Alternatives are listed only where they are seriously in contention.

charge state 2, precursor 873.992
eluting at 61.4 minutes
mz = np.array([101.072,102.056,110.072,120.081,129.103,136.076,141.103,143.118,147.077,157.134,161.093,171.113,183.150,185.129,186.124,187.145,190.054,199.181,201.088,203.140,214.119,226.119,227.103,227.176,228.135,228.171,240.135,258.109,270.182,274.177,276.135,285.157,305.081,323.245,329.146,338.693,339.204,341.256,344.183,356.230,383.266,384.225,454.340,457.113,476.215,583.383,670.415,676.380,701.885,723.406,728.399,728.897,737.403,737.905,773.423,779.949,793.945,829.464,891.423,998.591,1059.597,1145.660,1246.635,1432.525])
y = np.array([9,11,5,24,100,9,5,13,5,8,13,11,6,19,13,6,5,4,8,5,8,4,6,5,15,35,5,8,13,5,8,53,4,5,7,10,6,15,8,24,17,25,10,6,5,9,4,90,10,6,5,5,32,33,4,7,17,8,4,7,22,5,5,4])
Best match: VKLIESKEAFQEALAA (confident)
Monoisotopic mass: 1745.9564 Da
Matched intensity: 32%
Backbone bonds with an ion: 11 of 15
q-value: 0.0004
Stretches of unproven order: V1-K2, K7-A9, Q11-E12
Ion assignments: [(228.171, "b2"), (737.905, "b13^2 iso1"), (737.403, "b13^2"), (120.081, "immonium F"), (793.945, "b14^2"), (341.256, "b3"), (161.093, "y2"), (102.056, "immonium E"), (701.885, "b12^2"), (454.340, "b4"), (583.383, "b5"), (101.072, "immonium Q"), (829.464, "b15^2"), (998.591, "b9"), (329.146, "int(QEA)"), (728.897, "b13-NH3^2"), (274.177, "y3"), (323.245, "b3-H2O"), (1145.660, "b10"), (476.215, "int(EAFQ)"), (728.399, "b13-H2O^2"), (670.415, "b6")]

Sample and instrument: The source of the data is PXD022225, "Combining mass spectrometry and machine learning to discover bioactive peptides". The sample derives from Mus musculus. Heat-stabilized tissue extracted with 0.5% acetic acid or 6 M urea, 10 kDa MWCO filtration, C8 StageTips, no reduction/alkylation; nano-LC C18 160 min gradient on Q Exactive/QE HF, top6 HCD DDA. The sample: material: brain; strain: C57BL/KS; genotype: Lepr db/+; health: lean control; time: age 15 weeks. Protease treatment was omitted before the peptides were measured. Peptides were fragmented with HCD.